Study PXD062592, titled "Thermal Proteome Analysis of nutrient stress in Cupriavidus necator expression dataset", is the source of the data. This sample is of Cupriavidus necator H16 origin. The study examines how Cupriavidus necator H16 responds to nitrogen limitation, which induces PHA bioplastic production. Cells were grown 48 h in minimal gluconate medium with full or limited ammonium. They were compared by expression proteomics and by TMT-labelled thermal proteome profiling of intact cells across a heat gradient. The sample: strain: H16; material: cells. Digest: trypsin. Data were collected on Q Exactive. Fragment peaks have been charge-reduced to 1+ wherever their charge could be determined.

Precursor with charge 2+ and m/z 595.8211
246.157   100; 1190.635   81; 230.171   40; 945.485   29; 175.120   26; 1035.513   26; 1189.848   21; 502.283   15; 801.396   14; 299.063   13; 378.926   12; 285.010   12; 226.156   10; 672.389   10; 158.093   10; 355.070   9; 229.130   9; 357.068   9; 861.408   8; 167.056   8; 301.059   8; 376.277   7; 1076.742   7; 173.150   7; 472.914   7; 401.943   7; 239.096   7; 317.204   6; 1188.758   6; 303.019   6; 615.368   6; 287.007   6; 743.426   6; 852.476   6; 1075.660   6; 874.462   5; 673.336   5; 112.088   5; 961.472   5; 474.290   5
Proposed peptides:
#1 [TMT6plex]-SGQLGASDAR (prob. 99%)
Formula: C45[13C]4H84N15[15N]O18 | Calculated mass: 1189.6254 Da | Matched intensity: 60% | Backbone bonds with an ion: 7 of 9 | Source protein: cytochrome-c oxidase (coxM, Q0JZI0) | Protein positions: 141-150 | Protein's organism: Cupriavidus necator | Order not fixed by the main ion series: G2-Q3, S7-D8
Ions assigned:
mz,ion
112.088,imm(R-NH3)
158.093,y1-NH3
175.120,y1
229.130,y2-NH3
230.171,tag ion
246.157,y2
317.204,b1
474.290,a3
502.283,b3
615.368,b4
672.389,b5
743.426,b6
945.485,b8
1190.635,parent